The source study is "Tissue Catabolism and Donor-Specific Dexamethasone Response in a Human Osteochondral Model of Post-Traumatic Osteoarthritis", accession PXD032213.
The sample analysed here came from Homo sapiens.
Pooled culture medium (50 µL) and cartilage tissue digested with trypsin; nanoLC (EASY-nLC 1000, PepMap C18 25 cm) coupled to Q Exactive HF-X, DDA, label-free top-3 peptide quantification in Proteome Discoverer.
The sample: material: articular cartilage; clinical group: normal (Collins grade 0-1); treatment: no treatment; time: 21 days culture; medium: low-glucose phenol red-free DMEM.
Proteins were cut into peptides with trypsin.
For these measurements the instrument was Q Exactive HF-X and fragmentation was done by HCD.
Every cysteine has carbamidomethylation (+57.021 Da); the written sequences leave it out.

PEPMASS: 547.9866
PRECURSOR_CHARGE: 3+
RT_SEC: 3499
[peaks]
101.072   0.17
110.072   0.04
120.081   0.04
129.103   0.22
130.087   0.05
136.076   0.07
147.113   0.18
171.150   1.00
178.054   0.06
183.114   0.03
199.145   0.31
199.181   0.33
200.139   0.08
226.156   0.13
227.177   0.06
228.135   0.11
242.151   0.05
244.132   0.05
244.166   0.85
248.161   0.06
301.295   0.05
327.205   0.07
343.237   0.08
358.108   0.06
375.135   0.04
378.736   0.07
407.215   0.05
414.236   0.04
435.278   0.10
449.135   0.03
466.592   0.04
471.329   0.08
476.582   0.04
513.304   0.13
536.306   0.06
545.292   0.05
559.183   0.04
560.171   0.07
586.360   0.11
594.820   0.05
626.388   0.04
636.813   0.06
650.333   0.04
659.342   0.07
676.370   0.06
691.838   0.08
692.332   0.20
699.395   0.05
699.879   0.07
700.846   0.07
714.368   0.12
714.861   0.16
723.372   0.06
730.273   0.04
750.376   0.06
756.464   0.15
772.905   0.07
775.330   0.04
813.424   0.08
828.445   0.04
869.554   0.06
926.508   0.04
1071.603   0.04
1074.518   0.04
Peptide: LLQVVYLHSNNITK
Chance of being right: 0.99
Modified residues: none
Elemental formula: C75H124N20O21
Monoisotopic mass: 1640.9250 Da
Precursor mass error: +7.9 ppm
Explained intensity: 26%
Source protein: Biglycan (BGN, P21810)
Location: 301-314
Assigned peaks: 101.072: Q immonium, 110.072: H immonium, 129.103: y1-H2O, 130.087: y1-NH3, 136.076: Y immonium, 147.113: y1, 199.181: a2, 227.177: b2, 248.161: y2, 327.205: int QVV, 343.237: y3-H2O, 407.215: y7(2+), 545.292: y9(2+), 594.820: y10(2+), 659.342: y6-NH3, 676.370: y6, 699.879: y12-NH3(2+), 813.424: y7, 926.508: y8